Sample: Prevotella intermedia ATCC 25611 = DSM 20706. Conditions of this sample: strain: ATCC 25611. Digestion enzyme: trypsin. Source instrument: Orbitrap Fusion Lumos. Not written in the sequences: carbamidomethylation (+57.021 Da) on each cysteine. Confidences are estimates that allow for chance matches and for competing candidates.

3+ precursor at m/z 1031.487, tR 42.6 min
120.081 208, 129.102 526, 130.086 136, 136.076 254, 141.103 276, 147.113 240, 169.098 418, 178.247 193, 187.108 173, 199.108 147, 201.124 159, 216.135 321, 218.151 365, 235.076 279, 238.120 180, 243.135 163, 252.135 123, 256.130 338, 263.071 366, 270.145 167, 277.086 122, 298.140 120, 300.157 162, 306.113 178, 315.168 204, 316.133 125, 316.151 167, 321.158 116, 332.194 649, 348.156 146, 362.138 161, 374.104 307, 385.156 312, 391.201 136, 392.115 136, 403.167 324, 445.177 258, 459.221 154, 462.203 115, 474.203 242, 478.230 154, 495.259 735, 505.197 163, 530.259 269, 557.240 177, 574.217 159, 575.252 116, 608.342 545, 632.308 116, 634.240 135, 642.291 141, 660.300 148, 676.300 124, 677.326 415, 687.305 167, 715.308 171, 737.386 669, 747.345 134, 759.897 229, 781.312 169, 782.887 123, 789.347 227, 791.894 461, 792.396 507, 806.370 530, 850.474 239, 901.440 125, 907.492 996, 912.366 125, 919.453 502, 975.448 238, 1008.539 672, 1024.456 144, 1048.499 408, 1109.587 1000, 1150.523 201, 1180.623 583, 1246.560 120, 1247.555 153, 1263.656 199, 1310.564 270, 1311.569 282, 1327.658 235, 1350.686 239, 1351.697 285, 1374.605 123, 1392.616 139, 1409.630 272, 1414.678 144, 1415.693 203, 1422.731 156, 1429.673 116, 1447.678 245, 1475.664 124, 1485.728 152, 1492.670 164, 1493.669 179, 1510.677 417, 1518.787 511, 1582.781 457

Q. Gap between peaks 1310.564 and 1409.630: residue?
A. They sit 99.066 apart, and that matches valine (V) (residue mass 99.068).

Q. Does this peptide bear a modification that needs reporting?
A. Yes, it carries oxidation on M10 and oxidation on M17.

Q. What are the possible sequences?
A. SKENAFELEM[Oxidation]DVTPASM[Oxidation]ATTGIELYNAK (confident)

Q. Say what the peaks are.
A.
mz,ion
120.081,imm F
129.102,y_1-H2O
130.086,y_1-NH3
136.076,imm Y
141.103,internal PA-CO
147.113,y_1
169.098,internal PA
199.108,b_2-NH3
201.124,y_2-NH3
216.135,b_2
218.151,y_2
235.076,internal SM[Oxidation]
238.120,internal PAS-H2O
243.135,internal EL
252.135,internal TPA-H2O
256.130,internal PAS
263.071,internal M[Oxidation]D
270.145,internal TPA
277.086,internal EM[Oxidation]
298.140,internal DVT-H2O
300.157,internal GIE
306.113,internal ASM[Oxidation]
315.168,y_3-NH3
316.151,internal DVT
332.194,y_3
348.156,internal AFE
362.138,internal M[Oxidation]DV
374.104,internal EM[Oxidation]D-H2O
391.201,internal LYN
392.115,internal EM[Oxidation]D
403.167,internal PASM[Oxidation]
459.221,b_4
462.203,internal ENAF
474.203,internal PASM[Oxidation]A
478.230,y_4-NH3
495.259,y_4
505.197,internal LEM[Oxidation]D
530.259,b_5
575.252,internal PASM[Oxidation]AT
608.342,y_5
660.300,b_6-NH3
677.326,b_6
737.386,y_6
759.897,y_15-CH4SO^2+
782.887,y_15-H2O^2+
789.347,b_7-NH3
791.894,y_15^2+
792.396,y_15^2+ iso1
806.370,b_7
850.474,y_7
901.440,b_8-H2O
907.492,y_8
919.453,b_8
1008.539,y_9
1048.499,b_9
1109.587,y_10
1180.623,y_11
1246.560,b_11-CH4SO
1247.555,b_11-CH4SO iso1
1263.656,y_12-CH4SO
1310.564,b_11
1311.569,b_11 iso1
1327.658,y_12
1350.686,y_13-CH4SO
1351.697,y_13-CH4SO iso1
1409.630,b_12
1485.728,y_14
1492.670,b_13-H2O
1493.669,b_13-H2O iso1
1510.677,b_13
1518.787,y_15-CH4SO
1582.781,y_15

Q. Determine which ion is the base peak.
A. m/z 1109.587 is labelled y_10, which refers to the last 10 residues (TTGIELYNAK), charge 1+.

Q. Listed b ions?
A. b2, b4, b5, b6, b7, b8, b9, b11, b12 and b13.

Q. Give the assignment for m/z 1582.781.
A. The signal at m/z 1582.781 is annotated y_15: the last 15 residues (PASMATTGIELYNAK), charge 1+.